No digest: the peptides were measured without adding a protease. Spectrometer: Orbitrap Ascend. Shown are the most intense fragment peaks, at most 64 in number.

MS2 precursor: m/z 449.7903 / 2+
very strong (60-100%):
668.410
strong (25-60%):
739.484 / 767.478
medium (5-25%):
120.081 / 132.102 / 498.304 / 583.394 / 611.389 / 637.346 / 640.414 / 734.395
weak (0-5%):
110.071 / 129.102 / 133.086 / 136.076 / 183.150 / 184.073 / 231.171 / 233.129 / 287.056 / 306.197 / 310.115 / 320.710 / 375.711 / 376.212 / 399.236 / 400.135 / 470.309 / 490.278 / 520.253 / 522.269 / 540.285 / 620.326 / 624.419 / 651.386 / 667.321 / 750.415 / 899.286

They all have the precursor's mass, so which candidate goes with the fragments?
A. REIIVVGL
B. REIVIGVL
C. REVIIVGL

REIVIGVL, listed as B. Series b and y, matched ions: 5 for A, 8 for B and 5 for C.

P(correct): 0.95
Annotation: y1 132.102, y2 231.171, b5^2 306.197, b3 399.236, a4 470.309, b4 498.304, a5 583.394, b5 611.389, a6 640.414, b6-NH3 651.386, b6 668.410, a7 739.484, b7 767.478